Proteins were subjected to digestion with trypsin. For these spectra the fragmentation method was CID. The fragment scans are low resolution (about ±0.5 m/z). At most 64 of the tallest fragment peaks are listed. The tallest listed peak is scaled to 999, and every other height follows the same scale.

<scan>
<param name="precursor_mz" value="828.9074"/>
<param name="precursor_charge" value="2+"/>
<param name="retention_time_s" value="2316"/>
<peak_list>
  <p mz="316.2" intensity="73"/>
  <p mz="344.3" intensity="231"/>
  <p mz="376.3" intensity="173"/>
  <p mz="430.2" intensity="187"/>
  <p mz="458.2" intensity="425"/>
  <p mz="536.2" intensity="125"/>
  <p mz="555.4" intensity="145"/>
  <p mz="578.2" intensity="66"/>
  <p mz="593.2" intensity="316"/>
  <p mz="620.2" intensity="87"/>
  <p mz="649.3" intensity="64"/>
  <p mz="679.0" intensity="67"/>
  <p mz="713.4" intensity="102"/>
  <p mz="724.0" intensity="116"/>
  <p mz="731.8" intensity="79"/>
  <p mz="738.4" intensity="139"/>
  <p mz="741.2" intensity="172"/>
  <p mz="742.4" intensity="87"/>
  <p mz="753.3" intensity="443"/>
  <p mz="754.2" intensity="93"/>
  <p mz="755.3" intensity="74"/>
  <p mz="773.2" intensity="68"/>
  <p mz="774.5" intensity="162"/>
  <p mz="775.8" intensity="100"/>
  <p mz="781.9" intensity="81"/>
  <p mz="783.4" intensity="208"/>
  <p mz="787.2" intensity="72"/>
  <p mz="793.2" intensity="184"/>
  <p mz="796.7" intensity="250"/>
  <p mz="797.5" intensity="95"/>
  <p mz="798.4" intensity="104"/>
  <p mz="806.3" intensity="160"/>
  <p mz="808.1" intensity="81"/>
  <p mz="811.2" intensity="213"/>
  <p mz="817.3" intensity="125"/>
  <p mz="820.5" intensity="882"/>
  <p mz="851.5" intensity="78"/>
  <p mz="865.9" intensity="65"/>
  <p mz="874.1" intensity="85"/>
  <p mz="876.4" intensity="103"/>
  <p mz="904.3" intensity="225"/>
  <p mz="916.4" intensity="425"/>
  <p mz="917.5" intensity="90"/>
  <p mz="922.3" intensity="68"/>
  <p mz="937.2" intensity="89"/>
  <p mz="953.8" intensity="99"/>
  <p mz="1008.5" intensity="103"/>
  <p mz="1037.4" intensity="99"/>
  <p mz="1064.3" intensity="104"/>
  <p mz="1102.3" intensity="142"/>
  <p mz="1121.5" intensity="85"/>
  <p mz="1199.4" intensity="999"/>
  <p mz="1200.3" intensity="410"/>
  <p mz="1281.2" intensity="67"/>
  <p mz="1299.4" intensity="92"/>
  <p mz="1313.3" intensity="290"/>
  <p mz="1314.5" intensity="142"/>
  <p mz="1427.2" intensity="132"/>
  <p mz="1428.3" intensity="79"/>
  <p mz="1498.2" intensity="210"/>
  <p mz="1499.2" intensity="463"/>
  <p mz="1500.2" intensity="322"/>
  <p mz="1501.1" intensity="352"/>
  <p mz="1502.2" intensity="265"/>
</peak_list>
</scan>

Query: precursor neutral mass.
Computed: 1655.800 Da. Method: (m/z − 1.00728) × 2.

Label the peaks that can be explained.
| m/z | ion |
|---|---|
| 316.2 | a1 |
| 344.3 | b1 |
| 376.3 | y1 |
| 430.2 | a2 |
| 458.2 | b2 |
| 536.2 | y2 |
| 555.4 | b3 |
| 593.2 | y3 |
| 741.2 | b4 |
| 753.3 | y4 |
| 754.2 | y4 13C |
| 876.4 | a5 |
| 904.3 | b5 |
| 916.4 | y5 |
| 917.5 | y5 13C |
| 1064.3 | b6 |
| 1102.3 | y6 |
| 1121.5 | b7 |
| 1199.4 | y7 |
| 1200.3 | y7 13C |
| 1281.2 | b8 |
| 1313.3 | y8 |
| 1314.5 | y8 13C |

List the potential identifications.
1) (tmt)-NNPWYC(cam)GC(cam)K(tmt) - confident

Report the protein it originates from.
Leucine-rich repeat transmembrane protein FLRT3 (FLRT3, Q9NZU0, Homo sapiens), residues 304 to 312 (other genes whose proteins hold it: 1).

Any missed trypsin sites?
None were missed.